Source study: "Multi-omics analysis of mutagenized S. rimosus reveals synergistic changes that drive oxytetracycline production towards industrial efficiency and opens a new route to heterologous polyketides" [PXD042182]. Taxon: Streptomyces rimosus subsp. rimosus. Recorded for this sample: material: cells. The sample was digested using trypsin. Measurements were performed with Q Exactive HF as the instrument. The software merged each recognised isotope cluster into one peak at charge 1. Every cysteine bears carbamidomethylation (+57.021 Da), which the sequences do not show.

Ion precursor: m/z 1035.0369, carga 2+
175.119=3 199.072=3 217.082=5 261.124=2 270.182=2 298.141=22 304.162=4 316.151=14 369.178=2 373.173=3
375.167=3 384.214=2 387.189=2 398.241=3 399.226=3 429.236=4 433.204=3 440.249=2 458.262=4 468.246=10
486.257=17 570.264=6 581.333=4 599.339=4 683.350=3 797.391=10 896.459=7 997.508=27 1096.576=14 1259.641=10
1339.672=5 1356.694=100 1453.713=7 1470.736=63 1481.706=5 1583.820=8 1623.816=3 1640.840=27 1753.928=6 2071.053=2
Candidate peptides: {"DTVLGINPYVTVNLHEER": "very strong"}
Mods: none; Monoisotopic mass: 2068.0589 Da; Mass error: +0.2 ppm; Intensity explained: 95%; Bonds covered: 16 of 17; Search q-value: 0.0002; Observed mass: 2068.059 Da; Order taken from the database: D1-T2
Annotation: 175.119 y1 | 199.072 b2-H2O | 217.082 b2 | 261.124 internal PY | 270.182 internal VLG | 298.141 b3-H2O | 304.162 y2 | 316.151 b3 | 375.167 internal NPY | 398.241 internal LGIN | 429.236 b4 | 433.204 y3 | 458.262 a5 | 468.246 b5-H2O | 486.257 b5 | 570.264 y4 | 581.333 b6-H2O | 599.339 b6 | 683.350 y5 | 797.391 y6 | 896.459 y7 | 997.508 y8 | 1096.576 y9 | 1259.641 y10 | 1339.672 y11-NH3 | 1356.694 y11 | 1453.713 y12-NH3 | 1470.736 y12 | 1583.820 y13 | 1623.816 y14-NH3 | 1640.840 y14 | 1753.928 y15